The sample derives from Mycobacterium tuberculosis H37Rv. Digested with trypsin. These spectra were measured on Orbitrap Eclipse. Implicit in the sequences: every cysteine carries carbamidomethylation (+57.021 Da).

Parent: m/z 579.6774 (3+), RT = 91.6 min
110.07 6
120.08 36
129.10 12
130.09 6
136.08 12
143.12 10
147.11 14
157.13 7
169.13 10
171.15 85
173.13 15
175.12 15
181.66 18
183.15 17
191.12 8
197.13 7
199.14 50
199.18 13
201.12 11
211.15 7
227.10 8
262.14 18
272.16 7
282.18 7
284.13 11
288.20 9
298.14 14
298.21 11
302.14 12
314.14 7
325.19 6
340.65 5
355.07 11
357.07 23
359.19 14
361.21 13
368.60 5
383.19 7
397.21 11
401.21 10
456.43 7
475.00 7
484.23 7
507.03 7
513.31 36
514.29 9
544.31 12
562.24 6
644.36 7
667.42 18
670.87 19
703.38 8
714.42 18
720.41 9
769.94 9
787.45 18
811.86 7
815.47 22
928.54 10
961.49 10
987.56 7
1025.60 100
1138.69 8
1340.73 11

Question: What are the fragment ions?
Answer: 147.11 = y1 | 262.14 = y2 | 359.19 = y3 | 544.31 = y5 | 714.42 = y7 | 815.47 = y8 | 928.54 = y9 | 1025.60 = y10 | 513.31 = y10++ | 1138.69 = y11 | 1340.73 = y13 | 670.87 = y13++ | 720.41 = y14++ | 769.94 = y15++ | 199.14 = b2 | 298.21 = b3 | 129.10 = y1-H2O | 130.09 = y1-NH3 | 787.45 = b16-NH3++ | 171.15 = a2 | 173.13 = SL-CO internal | 183.15 = LP-CO internal | 201.12 = SL internal | 211.15 = LP internal | 272.16 = LTG internal | 284.13 = VDS-H2O internal | 302.14 = VDS internal

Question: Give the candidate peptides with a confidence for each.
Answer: VVVVDSLPLTGLGKPDK (0.99)

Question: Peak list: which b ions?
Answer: b2 and b3.

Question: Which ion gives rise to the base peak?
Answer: Identity of m/z 1025.60: y10 - the last 10 residues (PLTGLGKPDK), charge 1+.

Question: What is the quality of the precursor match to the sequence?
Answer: Error in ppm: +1.1 (calculated m/z 579.6767).